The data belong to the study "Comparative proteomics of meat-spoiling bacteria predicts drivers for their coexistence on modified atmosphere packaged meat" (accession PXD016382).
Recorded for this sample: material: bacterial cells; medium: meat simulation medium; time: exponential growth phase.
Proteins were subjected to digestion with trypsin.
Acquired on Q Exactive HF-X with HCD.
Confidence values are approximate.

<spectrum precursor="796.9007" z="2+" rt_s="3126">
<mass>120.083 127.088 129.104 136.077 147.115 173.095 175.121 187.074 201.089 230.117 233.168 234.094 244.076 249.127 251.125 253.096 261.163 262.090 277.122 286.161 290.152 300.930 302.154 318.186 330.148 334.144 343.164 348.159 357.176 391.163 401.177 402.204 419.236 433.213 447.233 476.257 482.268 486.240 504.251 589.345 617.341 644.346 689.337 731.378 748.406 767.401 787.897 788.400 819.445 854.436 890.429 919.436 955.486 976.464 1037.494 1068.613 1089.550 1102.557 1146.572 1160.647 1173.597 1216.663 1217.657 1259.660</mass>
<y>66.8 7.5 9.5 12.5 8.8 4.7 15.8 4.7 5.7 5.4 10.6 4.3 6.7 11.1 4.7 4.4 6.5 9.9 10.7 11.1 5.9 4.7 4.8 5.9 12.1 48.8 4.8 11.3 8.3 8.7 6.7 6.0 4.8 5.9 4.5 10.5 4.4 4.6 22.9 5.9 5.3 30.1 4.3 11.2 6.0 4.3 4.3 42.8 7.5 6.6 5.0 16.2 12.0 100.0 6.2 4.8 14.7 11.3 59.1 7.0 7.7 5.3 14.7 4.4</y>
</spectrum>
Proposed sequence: ADFIGIGMGSPGTVDR
ID confidence: secure
PTMs: none; Calculated mass: 1591.7664 Da; Mass error: +12.8 ppm; Backbone bonds with an ion: 11 of 15
Fragment assignments:
ion	m/z
y1	175.121
y2	290.152
y6	644.346
y7	731.378
y8	788.400
y9	919.436
y10	976.464
y11	1089.550
y12	1146.572
y13	1259.660
b2	187.074
b3	334.144
b4	447.233
b5	504.251
b6	617.341
b5-H2O	486.240
a4	419.236
a5	476.257
a6	589.345
p-H2O++	787.897
internal-FI-CO	233.168
internal-FI	261.163
internal-FIG	318.186
internal-SPGT	343.164
internal-DFIG	433.213
immonium F	120.083
Probably co-isolated: EFAAAFTSGVETAYK, 2+, precursor 796.40. Ions: y1 147.115, b2 277.122, b3 348.159, y4 482.268, y7 767.401, y8 854.436, y9 955.486, y10 1102.557, y11 1173.597